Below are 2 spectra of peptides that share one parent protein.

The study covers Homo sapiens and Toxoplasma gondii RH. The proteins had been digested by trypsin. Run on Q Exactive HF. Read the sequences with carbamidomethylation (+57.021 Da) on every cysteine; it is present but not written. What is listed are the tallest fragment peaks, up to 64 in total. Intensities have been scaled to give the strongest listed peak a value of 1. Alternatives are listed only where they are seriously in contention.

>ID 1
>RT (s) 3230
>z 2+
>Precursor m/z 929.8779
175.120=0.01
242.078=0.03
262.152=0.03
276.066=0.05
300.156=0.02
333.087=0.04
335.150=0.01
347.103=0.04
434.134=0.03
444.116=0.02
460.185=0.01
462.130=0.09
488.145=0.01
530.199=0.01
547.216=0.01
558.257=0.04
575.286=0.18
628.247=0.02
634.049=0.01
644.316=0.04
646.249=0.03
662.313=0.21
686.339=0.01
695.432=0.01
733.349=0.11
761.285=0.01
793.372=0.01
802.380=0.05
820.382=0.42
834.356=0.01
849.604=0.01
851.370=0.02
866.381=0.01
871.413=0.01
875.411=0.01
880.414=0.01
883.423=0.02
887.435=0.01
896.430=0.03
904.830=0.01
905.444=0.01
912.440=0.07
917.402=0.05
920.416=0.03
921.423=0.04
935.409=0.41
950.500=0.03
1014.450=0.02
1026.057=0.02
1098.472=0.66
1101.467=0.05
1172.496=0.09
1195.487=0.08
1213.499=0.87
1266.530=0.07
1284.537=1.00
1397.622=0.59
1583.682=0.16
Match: DCGELADYDSASPSESR (confident)
Marked peaks:
* 175.120 = y1
* 262.152 = y2
* 276.066 = b2
* 300.156 = internal GEL
* 333.087 = b3
* 347.103 = internal CGE
* 434.134 = a4
* 444.116 = b4-18
* 460.185 = internal CGEL
* 462.130 = b4
* 558.257 = y5-17
* 628.247 = b6-18
* 646.249 = b6
* 662.313 = y6
* 733.349 = y7
* 761.285 = b7
* 820.382 = y8
* 917.402 = y9-18
* 935.409 = y9
* 1098.472 = y10
* 1195.487 = y11-18
* 1213.499 = y11
* 1266.530 = y12-18
* 1284.537 = y12
* 1397.622 = y13
* 1583.682 = y15

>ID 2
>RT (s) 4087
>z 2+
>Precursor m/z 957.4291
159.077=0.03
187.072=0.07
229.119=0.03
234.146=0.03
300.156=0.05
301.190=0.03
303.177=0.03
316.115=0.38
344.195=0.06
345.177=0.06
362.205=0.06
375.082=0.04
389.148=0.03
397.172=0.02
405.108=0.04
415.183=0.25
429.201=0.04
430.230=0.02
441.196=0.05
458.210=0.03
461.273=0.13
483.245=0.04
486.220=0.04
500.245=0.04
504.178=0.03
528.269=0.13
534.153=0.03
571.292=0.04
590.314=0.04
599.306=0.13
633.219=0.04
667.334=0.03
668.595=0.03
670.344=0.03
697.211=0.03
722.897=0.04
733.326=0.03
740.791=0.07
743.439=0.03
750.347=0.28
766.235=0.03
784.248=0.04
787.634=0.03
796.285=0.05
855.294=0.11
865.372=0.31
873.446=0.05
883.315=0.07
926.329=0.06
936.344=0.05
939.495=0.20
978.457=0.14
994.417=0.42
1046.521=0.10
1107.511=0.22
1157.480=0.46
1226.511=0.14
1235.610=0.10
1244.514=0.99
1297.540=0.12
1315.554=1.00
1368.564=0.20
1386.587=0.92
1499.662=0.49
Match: DAEVLAASYEDCEVQSK (confident)
Marked peaks:
* 159.077 = a2
* 187.072 = b2
* 229.119 = internal EV
* 234.146 = y2
* 300.156 = internal AEV
* 316.115 = b3
* 344.195 = y3-18
* 345.177 = y3-17
* 362.205 = y3
* 389.148 = internal CEV
* 397.172 = b4-18
* 405.108 = internal EDC
* 415.183 = b4
* 461.273 = y4
* 504.178 = internal DCEV
* 528.269 = b5
* 534.153 = internal EDCE
* 590.314 = y5
* 599.306 = b6
* 670.344 = b7
* 733.326 = y6-17
* 750.347 = y6
* 865.372 = y7
* 994.417 = y8
* 1157.480 = y9
* 1226.511 = y10-18
* 1244.514 = y10
* 1297.540 = y11-18
* 1315.554 = y11
* 1386.587 = y12
* 1499.662 = y13

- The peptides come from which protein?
  P-type Ca(2+) transporter (BN1205_025160, B6KJD0, Toxoplasma gondii).

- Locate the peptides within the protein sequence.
  DAEVLAASYEDCEVQSK (230-246), DCGELADYDSASPSESR (620-636).

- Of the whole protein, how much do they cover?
  34 of 1093 residues (3%).